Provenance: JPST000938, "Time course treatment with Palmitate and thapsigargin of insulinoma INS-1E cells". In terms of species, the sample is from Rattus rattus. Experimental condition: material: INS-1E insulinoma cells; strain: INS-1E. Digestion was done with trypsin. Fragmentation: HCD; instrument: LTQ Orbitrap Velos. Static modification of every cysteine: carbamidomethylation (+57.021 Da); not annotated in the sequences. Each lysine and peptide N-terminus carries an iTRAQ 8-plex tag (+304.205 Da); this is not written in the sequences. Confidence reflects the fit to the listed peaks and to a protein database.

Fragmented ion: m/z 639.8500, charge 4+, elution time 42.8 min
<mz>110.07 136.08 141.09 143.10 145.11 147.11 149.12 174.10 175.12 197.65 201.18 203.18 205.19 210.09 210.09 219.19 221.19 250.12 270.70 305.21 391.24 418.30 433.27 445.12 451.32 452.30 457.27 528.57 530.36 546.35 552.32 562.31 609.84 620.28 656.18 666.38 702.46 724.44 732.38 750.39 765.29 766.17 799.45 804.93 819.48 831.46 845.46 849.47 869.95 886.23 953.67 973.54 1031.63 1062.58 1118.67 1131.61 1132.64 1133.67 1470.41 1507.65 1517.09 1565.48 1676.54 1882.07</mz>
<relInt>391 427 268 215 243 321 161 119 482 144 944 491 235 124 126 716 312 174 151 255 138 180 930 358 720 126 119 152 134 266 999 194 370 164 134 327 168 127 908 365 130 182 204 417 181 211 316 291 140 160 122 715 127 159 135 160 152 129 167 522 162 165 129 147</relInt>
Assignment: QETSVVNYIDQRPAAEK
Match confidence: 0.99
Molecular formula: C97[13C]14H182N30[15N]2O36
Theoretical neutral mass: 2555.3805 Da
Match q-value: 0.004
Source protein: Proton-activated chloride channel (Pacc1, Q66H28)
Residues: 260-276
Precursor neutral mass: 2555.371 Da
Residues the ladder does not order: T3-S4, Q11-R12, P13-E16
Ion assignments:
552.32: y7++
433.27: b1+
732.38: b4-H2O+
451.32: y1+
136.08: imm Y
804.93: y11++
609.84: y8++
750.39: b4+
666.38: y9++
845.46: y12-H2O++
849.47: b5+
305.21: whole tag
831.46: b5-H2O+
562.31: b2+
819.48: y5+
1062.58: b7+